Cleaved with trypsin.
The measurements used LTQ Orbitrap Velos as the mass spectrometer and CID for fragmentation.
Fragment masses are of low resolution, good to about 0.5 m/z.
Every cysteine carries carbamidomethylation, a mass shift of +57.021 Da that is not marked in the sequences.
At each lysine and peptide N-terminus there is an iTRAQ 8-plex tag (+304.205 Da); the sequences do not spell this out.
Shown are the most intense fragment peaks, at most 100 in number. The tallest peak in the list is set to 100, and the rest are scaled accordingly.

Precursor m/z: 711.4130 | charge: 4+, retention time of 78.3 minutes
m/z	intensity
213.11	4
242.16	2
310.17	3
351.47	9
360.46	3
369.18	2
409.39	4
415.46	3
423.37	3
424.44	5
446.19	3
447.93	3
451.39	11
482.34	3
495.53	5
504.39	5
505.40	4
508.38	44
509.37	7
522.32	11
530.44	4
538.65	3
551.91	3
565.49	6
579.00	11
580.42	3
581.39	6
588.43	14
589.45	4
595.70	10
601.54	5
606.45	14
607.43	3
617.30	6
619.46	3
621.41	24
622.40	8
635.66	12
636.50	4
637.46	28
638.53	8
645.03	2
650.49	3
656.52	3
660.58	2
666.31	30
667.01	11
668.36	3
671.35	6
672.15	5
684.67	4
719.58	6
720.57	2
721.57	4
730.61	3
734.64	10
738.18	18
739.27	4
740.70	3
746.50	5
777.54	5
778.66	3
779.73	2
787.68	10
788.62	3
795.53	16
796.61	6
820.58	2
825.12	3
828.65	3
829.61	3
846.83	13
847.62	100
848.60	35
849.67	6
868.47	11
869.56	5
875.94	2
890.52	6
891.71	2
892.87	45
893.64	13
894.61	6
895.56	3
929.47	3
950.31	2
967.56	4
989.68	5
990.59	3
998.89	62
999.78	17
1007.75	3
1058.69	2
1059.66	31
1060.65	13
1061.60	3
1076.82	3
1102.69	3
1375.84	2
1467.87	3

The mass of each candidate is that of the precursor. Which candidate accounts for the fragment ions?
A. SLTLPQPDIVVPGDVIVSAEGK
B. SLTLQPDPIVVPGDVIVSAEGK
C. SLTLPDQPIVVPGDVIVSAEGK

Option: B; peptide: SLTLQPDPIVVPGDVIVSAEGK.

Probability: 99%
Identified fragments: 451.39 [y1] | 508.38 [y2] | 509.37 [y2 isotope] | 579.00 [b8 2+] | 588.43 [b3-H2O] | 589.45 [b3-H2O isotope] | 606.45 [b3] | 607.43 [b3 isotope] | 619.46 [y3-H2O] | 635.66 [b9 2+] | 637.46 [y3] | 638.53 [y3 isotope] | 719.58 [b4] | 720.57 [b4 isotope] | 734.64 [b11 2+] | 738.18 [y12 2+] | 777.54 [y5-H2O] | 778.66 [y5-H2O isotope] | 787.68 [y13 2+] | 795.53 [y5] | 796.61 [y5 isotope] | 829.61 [b5-H2O] | 847.62 [b5] | 848.60 [b5 isotope] | 892.87 [y15 2+] | 998.89 [y17 2+] | 1007.75 [y7] | 1059.66 [b7] | 1060.65 [b7 isotope] | 1375.84 [y11] | 1467.87 [b11]